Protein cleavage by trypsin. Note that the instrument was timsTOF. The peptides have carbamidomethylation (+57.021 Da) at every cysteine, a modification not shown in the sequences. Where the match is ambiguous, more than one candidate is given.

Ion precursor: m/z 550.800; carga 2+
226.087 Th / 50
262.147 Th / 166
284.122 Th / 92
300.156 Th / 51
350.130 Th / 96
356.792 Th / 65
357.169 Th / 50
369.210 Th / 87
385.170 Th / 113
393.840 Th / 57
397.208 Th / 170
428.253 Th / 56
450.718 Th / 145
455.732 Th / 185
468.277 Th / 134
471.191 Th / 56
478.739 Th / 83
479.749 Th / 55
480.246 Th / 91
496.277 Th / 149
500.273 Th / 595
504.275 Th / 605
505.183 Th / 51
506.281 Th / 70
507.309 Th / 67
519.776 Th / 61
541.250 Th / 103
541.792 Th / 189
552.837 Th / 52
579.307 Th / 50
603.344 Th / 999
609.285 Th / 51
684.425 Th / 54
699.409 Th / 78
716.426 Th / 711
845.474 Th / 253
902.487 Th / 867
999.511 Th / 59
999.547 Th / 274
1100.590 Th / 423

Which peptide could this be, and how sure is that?
TPGELVLESR - 0.99

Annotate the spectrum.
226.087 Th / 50 ?
262.147 Th / 166 y2
284.122 Th / 92 internal PGE
300.156 Th / 51 internal GEL
350.130 Th / 96 ?
356.792 Th / 65 ?
357.169 Th / 50 ?
369.210 Th / 87 ?
385.170 Th / 113 b4
393.840 Th / 57 ?
397.208 Th / 170 internal PGEL
428.253 Th / 56 ?
450.718 Th / 145 ?
455.732 Th / 185 ?
468.277 Th / 134 ?
471.191 Th / 56 ?
478.739 Th / 83 ?
479.749 Th / 55 ?
480.246 Th / 91 b5-H2O
496.277 Th / 149 internal PGELV
500.273 Th / 595 y9^2
504.275 Th / 605 y4
505.183 Th / 51 ?
506.281 Th / 70 ?
507.309 Th / 67 ?
519.776 Th / 61 ?
541.250 Th / 103 ?
541.792 Th / 189 p-H2O^2
552.837 Th / 52 ?
579.307 Th / 50 b6-H2O
603.344 Th / 999 y5
609.285 Th / 51 ?
684.425 Th / 54 ?
699.409 Th / 78 y6-NH3
716.426 Th / 711 y6
845.474 Th / 253 y7
902.487 Th / 867 y8
999.511 Th / 59 ?
999.547 Th / 274 y9
1100.590 Th / 423 p

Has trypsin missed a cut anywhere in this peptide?
No.

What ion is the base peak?
You are looking at y5 at m/z 603.344, which corresponds to the last 5 residues (VLESR), charge 1+.

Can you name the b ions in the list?
b4.

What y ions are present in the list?
y2, y4, y5, y6, y7, y8 and y9.